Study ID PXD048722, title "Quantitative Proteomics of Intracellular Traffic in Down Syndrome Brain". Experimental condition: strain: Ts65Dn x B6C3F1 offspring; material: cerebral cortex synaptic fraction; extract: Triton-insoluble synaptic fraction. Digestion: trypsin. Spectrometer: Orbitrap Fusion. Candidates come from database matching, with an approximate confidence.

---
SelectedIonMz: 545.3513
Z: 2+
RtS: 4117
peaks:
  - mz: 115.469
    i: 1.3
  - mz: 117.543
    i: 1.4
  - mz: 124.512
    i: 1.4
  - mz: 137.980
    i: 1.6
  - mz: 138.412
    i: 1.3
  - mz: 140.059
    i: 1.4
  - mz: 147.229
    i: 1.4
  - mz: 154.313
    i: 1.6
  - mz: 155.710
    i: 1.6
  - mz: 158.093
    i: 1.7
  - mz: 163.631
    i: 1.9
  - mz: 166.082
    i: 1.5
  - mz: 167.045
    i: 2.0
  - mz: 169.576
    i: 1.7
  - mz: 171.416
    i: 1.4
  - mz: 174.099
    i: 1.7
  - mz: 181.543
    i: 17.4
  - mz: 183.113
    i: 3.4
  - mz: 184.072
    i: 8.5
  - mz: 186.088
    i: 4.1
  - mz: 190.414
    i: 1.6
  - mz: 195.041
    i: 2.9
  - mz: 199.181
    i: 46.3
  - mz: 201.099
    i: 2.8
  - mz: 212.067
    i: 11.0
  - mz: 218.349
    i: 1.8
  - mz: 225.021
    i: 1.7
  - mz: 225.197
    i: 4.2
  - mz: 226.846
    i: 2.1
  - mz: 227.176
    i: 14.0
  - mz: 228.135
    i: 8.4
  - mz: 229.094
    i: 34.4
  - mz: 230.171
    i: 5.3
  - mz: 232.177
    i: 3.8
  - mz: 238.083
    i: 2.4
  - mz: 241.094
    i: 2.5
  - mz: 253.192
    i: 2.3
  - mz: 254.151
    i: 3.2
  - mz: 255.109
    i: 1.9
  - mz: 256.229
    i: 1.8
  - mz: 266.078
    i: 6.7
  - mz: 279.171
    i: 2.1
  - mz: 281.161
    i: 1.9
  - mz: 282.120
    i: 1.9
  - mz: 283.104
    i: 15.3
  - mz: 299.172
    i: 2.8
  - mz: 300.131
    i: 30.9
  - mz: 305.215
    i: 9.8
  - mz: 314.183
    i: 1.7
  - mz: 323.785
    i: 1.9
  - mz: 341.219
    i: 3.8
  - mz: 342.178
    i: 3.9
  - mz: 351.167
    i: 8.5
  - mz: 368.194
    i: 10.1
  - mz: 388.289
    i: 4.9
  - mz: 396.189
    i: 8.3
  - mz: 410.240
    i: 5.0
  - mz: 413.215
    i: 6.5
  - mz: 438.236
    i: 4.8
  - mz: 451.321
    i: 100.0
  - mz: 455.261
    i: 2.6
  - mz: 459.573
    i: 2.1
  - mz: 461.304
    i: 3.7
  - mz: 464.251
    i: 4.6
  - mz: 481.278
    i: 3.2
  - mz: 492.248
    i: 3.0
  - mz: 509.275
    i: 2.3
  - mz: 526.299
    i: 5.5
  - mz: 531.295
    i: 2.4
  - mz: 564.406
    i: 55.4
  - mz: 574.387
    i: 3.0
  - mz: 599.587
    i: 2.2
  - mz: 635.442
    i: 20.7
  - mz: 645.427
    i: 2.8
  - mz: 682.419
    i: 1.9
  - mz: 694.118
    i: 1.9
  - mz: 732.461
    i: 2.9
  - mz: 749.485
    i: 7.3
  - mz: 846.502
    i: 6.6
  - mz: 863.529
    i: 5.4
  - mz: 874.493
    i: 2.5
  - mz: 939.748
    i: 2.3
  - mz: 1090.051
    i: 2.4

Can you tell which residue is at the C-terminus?
It is lysine (K).

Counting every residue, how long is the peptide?
7 residues long.

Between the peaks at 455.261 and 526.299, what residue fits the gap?
The gap amounts to 71.038; the matching residue is alanine (A) at residue mass 71.037.

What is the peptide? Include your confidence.
1) LINNAIK[TMTpro] [0.95]

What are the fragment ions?
  158.093 int NA-CO
  186.088 int NA
  199.181 a2
  201.099 int NN-CO
  227.176 b2
  228.135 int IN
  229.094 int NN
  299.172 int NAI
  300.131 int NNA
  305.215 cleaved tag
  341.219 b3
  342.178 int INN
  413.215 int INNA
  438.236 b4-NH3
  451.321 y1
  455.261 b4
  509.275 b5-NH3
  526.299 b5
  564.406 y2
  635.442 y3
  732.461 y4-NH3
  749.485 y4
  846.502 y5-NH3
  863.529 y5

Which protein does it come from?
AP-2 complex subunit alpha-1 (Ap2a1, P17426), residues 111 to 117 (other genes whose proteins hold it: 2).

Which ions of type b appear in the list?
b2, b3, b4 and b5.